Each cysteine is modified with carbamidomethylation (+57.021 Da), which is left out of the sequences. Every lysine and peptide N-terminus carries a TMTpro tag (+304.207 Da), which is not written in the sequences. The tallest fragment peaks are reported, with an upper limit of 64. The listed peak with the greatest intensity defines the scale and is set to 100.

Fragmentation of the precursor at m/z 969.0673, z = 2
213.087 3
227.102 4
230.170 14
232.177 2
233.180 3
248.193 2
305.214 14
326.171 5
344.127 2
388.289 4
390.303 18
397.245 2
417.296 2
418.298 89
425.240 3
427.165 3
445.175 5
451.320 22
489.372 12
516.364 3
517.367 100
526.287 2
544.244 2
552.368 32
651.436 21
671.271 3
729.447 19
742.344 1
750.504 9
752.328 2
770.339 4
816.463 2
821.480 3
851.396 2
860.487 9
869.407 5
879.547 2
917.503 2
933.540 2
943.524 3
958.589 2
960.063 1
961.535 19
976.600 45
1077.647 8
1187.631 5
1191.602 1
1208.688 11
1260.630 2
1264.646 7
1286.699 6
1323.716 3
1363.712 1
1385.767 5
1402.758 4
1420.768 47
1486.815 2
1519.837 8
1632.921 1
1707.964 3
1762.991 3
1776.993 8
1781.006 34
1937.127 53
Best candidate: LVPDMTPEVVTK 0.99
Elemental formula: C75[13C]14H151N15[15N]4O25S; Precursor error: +0.0 ppm; Matched intensity: 84%; Bond coverage: 11 of 11; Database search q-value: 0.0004; Protein: Cytosolic non-specific dipeptidase (CNDP2, A0A9F2RA17); Residues: 345-356
Labelled peaks: 451.320 y1; 552.368 y2; 651.436 y3; 750.504 y4; 879.547 y5; 976.600 y6; 1077.647 y7; 1208.688 y8; 1323.716 y9; 1420.768 y10; 1519.837 y11; 418.298 b1; 517.367 b2; 729.447 b4; 860.487 b5; 961.535 b6; 1187.631 b8; 1286.699 b9; 1385.767 b10; 1486.815 b11; 958.589 y6-H2O; 1402.758 y10-H2O; 943.524 b6-H2O; 390.303 a1; 489.372 a2; 933.540 a6; 960.063 precursor-H2O^2; 1937.127 precursor; 213.087 int(PD); 227.102 int(PE); 326.171 int(PEV); 344.127 int(PDM); 425.240 int(PEVV); 445.175 int(PDMT); 526.287 int(PEVVT); 671.271 int(PDMTPE); 305.214 intact tag

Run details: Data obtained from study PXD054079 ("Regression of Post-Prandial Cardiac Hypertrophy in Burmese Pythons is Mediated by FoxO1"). Sample: Python bivittatus. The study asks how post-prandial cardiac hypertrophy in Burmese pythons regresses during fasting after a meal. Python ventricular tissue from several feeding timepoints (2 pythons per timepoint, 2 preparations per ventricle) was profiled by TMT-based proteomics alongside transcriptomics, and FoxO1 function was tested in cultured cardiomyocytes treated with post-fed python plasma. Sample conditions: material: heart ventricle tissue; mixed: pooled feeding timepoints (TMT multiplex). The protease here was trypsin. For these measurements the instrument was Q Exactive HF-X. Fragments with a clear isotope pattern were recalculated as singly charged ions.